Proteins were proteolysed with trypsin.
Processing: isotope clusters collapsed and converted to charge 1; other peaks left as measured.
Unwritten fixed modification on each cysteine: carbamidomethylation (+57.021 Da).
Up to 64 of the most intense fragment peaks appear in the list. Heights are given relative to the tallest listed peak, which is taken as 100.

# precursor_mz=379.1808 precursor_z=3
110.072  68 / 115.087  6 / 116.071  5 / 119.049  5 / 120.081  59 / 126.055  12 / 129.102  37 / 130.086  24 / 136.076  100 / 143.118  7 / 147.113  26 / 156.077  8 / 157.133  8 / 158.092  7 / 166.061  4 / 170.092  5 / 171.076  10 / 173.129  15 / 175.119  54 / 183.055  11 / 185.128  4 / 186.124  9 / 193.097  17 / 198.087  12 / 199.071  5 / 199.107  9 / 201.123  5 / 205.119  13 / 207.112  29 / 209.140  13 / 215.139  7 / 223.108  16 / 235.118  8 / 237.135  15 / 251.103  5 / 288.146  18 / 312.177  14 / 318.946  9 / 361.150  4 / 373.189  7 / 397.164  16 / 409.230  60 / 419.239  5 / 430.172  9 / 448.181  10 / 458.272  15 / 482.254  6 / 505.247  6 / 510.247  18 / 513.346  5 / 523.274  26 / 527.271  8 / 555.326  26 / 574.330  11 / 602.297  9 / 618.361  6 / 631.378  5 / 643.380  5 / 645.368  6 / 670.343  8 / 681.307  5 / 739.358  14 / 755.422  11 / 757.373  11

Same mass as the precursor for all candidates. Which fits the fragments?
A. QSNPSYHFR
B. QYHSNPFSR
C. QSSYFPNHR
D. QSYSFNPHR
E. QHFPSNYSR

Choice D, QSYSFNPHR. Matched b and y ions: 1 for A, 1 for B, 4 for C, 7 for D and 2 for E.

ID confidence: 99%
Fragment annotation: 136.076 immonium Y | 110.072 immonium H | 409.230 y_3 | 120.081 immonium F | 175.119 y_1 | 523.274 y_4 | 223.108 int SY-CO | 312.177 y_2 | 739.358 y_6-H2O | 205.119 y_3²⁺ | 198.087 b_2-H2O | 757.373 y_6 | 448.181 b_4-H2O | 235.118 int PH | 670.343 y_5 | 158.092 y_1-NH3 | 199.071 b_2-NH3 | 251.103 int SY | 361.150 b_3-H2O